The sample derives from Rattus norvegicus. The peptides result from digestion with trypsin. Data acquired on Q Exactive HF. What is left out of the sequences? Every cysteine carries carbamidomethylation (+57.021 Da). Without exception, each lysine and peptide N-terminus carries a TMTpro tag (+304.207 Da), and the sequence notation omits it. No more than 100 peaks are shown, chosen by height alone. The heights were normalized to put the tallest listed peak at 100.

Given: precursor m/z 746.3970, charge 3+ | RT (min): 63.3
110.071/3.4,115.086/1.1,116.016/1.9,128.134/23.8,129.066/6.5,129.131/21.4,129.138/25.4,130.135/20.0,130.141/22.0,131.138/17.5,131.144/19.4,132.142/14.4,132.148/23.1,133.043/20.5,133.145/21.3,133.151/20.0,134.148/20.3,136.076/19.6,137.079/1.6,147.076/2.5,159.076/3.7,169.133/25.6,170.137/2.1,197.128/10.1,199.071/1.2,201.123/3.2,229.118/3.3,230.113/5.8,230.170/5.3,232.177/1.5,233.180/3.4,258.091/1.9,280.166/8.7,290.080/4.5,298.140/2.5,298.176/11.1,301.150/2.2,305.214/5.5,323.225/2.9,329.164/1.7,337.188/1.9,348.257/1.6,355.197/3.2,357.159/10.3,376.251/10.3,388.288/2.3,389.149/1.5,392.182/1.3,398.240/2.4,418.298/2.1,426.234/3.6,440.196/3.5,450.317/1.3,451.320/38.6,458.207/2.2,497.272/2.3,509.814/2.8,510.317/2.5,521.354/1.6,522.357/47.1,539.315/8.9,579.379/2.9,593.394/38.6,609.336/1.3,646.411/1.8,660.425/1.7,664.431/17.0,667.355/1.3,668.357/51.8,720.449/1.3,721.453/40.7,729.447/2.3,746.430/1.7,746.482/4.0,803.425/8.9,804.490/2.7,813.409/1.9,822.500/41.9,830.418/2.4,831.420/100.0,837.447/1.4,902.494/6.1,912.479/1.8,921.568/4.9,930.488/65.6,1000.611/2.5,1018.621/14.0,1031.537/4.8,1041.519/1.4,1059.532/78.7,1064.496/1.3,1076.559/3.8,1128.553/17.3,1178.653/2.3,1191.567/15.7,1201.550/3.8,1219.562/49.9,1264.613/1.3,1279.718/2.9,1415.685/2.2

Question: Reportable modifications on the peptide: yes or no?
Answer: No, none to report.

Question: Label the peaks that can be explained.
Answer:
y1 +K: 451.320
y2 +A: 522.357
y3 +A: 593.394
y4 +A: 664.431
y5 +G: 721.453
y6 +T: 822.500
y7 +V: 921.568
y8 +P: 1018.621
y8^2+: 509.814
y9 +C: 1178.653
b1 +A: 376.251
b2 +Y: 539.315
b3 +E: 668.357
b4 +Y: 831.420
b5 +V: 930.488
b6 +E: 1059.532
b7 +C: 1219.562
b9 +PV: 1415.685
y6-H2O: 804.490
y8-H2O: 1000.611
b4-H2O: 813.409
b5-H2O: 912.479
b6-H2O: 1041.519
b7-H2O: 1201.550
a1: 348.257
a4: 803.425
a5: 902.494
a6: 1031.537
a7: 1191.567
int. GA: 129.066
int. TG: 159.076
int. PV-CO: 169.133
int. PV: 197.128
int. VT: 201.123
int. VE: 229.118
int. TGA: 230.113
int. CP: 258.091
int. PVT-H2O: 280.166
int. EC: 290.080
int. PVT: 298.176
int. TGAA: 301.150
int. PVTG: 355.197
int. CPV: 357.159
int. VEC: 389.149
int. EYV: 392.182
int. PVTGA: 426.234
int. CPVT: 458.207
int. PVTGAA: 497.272
immonium C(cam): 133.043
immonium Y: 136.076
intact tag: 305.214
tag reporter: 128.134
tag reporter: 129.131
tag reporter: 129.138
tag reporter: 130.135
tag reporter: 130.141
tag reporter: 131.138
tag reporter: 131.144
tag reporter: 132.142
tag reporter: 132.148
tag reporter: 133.145
tag reporter: 133.151
tag reporter: 134.148
immonium Y isotope: 137.079
int. PV-CO isotope: 170.137
y8^2+ isotope: 510.317

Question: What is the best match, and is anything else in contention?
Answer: AYEYVECPVTGAAAK
P(correct): 0.99
Lower-ranked matches: none close

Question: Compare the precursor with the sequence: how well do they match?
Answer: Theory gives m/z 746.3971; the error is then -0.1 ppm.

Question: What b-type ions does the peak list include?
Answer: b1, b2, b3, b4, b5, b6, b7 and b9.

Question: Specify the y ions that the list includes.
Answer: y1, y2, y3, y4, y5, y6, y7, y8 and y9.

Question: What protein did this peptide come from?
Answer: Holocytochrome c-type synthase (Hccs, D3ZL85), residues 66 to 80.